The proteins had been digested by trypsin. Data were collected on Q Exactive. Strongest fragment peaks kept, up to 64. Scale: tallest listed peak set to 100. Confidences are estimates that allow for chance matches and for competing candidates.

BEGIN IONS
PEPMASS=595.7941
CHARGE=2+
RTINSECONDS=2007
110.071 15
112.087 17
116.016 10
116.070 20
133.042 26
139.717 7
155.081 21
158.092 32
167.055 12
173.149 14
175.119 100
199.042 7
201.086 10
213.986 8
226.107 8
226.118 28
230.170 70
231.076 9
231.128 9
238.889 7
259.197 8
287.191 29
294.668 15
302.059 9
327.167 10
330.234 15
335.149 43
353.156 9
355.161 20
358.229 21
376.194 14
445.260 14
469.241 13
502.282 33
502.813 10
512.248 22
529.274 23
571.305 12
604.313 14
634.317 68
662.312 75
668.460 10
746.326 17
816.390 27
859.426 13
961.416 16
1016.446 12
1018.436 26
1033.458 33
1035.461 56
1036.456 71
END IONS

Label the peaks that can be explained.
175.119: y1 +R, 529.274: y5, 746.326: y7 +GC[+57.0215], 287.191: b1 +[+229.1629]-G, 358.229: b2 +A, 445.260: b3 +S, 502.282: b4 +G, 662.312: b5 +C[+57.0215], 816.390: b7 +PG, 158.092: y1-NH3, 512.248: y5-NH3, 259.197: a1, 330.234: a2, 634.317: a5, 226.118: int(PGA), 355.161: int(PGAE), 112.087: imm(R-NH3), 133.042: imm(C(cam)), 230.170: intact tag

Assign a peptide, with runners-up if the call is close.
[+229.1629]-GASGC[+57.0215]PGAER
Match confidence: 99%

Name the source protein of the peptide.
Zinc finger protein 100 (ZNF100, Q8IYN0), residues 13 to 22.

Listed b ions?
b1, b2, b3, b4, b5 and b7.

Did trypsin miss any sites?
No missed sites.